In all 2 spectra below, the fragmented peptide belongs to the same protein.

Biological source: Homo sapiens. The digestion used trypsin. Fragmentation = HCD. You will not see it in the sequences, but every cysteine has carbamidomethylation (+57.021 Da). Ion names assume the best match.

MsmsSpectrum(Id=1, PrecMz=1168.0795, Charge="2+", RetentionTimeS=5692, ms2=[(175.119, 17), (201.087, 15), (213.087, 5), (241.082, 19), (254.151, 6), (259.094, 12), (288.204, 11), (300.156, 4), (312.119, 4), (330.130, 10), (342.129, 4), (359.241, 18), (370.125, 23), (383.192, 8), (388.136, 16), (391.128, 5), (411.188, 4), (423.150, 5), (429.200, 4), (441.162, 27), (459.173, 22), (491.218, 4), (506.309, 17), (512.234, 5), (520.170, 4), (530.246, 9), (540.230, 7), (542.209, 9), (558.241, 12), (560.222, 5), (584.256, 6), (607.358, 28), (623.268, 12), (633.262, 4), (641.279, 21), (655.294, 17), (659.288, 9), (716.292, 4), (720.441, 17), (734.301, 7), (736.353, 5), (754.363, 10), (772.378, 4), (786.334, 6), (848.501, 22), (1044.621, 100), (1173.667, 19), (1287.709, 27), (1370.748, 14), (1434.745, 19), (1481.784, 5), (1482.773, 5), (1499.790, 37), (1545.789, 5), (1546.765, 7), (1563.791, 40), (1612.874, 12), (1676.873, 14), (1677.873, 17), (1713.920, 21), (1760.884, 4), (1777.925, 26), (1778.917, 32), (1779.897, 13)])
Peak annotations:
* 175.12 = y1
* 288.20 = y2
* 359.24 = y3
* 506.31 = y4
* 607.36 = y5
* 720.44 = y6
* 848.50 = y7
* 1044.62 = y9
* 1173.67 = y10
* 1287.71 = y11
* 1434.75 = y12
* 1563.79 = y13
* 1676.87 = y14
* 1777.93 = y15
* 259.09 = b2
* 388.14 = b3
* 459.17 = b4
* 558.24 = b5
* 659.29 = b6
* 772.38 = b7
* 1370.75 = y12-CH4SO
* 1499.79 = y13-CH4SO
* 1545.79 = y13-H2O
* 1546.77 = y13-NH3
* 1612.87 = y14-CH4SO
* 1713.92 = y15-CH4SO
* 1760.88 = y15-NH3
* 241.08 = b2-H2O
* 370.13 = b3-H2O
* 441.16 = b4-H2O
* 540.23 = b5-H2O
* 641.28 = b6-H2O
* 754.36 = b7-H2O
* 530.25 = a5
* 201.09 = int EA
* 300.16 = int EAV
* 312.12 = int EEA-H2O
* 330.13 = int EEA
* 391.13 = int EM[Oxidation]N
* 429.20 = int EEAV
* 491.22 = int TIEM[Oxidation]
* 520.17 = int EM[Oxidation]NE
* 1677.87 = y14 isotope
* 1778.92 = y15 isotope
Leading candidate: EEEAVTIEM[Oxidation]NEPVQLTFALR (confidence 0.99)

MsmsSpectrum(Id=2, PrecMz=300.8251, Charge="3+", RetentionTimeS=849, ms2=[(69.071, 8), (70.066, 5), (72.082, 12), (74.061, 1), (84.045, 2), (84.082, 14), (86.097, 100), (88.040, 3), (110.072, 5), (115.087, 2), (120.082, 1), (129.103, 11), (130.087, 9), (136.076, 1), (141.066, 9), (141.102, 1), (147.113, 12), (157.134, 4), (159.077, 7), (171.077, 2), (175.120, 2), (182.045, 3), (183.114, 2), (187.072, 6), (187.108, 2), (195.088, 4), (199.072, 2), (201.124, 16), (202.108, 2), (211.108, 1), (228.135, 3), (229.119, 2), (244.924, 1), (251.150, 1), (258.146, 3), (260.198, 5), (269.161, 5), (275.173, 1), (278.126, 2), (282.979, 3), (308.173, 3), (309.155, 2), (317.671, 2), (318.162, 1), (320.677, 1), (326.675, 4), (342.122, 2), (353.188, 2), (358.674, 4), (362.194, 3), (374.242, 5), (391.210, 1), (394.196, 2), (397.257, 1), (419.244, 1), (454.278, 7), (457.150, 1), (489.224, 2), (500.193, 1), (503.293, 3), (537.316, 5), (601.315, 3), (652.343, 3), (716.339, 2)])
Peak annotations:
* 147.11 = y1
* 74.06 = y1++
* 260.20 = y2
* 397.26 = y3
* 454.28 = y4
* 601.32 = y5
* 716.34 = y6
* 358.67 = y6++
* 394.20 = y7++
* 129.10 = y1-H2O
* 130.09 = y1-NH3
* 537.32 = y5-CH4SO
* 652.34 = y6-CH4SO
* 326.68 = y6-CH4SO++
* 362.19 = y7-CH4SO++
* 157.13 = a2
* 159.08 = int AD-CO
* 187.07 = int AD
* 195.09 = int GH
* 251.15 = int HL
* 308.17 = int GHL
* 342.12 = int M[Oxidation]GH
* 457.15 = int DM[Oxidation]GH
* 84.08 = immonium K-NH3
* 86.10 = immonium L/I
* 88.04 = immonium D
* 110.07 = immonium H
Leading candidate: IADM[Oxidation]GHLK (confidence 0.99)

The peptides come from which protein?
Proliferating cell nuclear antigen (PCNA, P12004).

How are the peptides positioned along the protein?
EEEAVTIEMNEPVQLTFALR (191-210), IADMGHLK (241-248).

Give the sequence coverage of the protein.
Coverage by residue: 28 of 261 (11%).